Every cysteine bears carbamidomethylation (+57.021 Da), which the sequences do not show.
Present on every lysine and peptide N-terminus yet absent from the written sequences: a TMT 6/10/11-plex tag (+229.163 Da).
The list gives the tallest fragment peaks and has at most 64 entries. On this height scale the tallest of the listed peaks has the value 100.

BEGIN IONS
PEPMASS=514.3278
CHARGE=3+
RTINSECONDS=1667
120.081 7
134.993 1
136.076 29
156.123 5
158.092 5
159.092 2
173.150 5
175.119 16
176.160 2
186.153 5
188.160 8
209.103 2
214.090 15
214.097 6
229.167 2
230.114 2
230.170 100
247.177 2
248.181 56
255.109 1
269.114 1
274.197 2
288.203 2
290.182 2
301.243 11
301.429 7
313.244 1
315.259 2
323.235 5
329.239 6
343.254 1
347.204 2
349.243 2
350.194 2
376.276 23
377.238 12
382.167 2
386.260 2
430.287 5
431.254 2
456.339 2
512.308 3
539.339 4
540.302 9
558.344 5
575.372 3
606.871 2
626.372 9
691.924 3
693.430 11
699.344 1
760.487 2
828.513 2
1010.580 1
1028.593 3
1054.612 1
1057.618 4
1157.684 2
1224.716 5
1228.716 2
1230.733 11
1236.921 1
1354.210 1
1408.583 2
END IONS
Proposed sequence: VTQKSYK (prob. 98%)
Elemental formula: C62[13C]12H124N13[15N]3O18
Calculated mass: 1539.9593 Da
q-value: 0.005
Neutral mass: 1539.962 Da
Order taken from the database: none
Peak identities: y(1) at 376.276 | y(2) at 539.339 | y(3) at 626.372 | y(6)^2 at 606.871 | b(1) at 329.239 | b(2) at 430.287 | b(3) at 558.344 | a(1) at 301.243 | immonium Y at 136.076 | intact tag at 230.170

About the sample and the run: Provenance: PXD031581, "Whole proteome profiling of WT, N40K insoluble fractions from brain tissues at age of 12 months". The sample is from Mus musculus. Conditions of this sample: run type: fraction series; material: hippocampus; time: 12 months of age; extract: RIPA-insoluble fraction (8 M urea, 2% SDS); tmt mix: wild type and N40K transgenic; fraction: 29. The enzyme used for digestion was trypsin. Fragmentation: HCD; instrument: Q Exactive HF.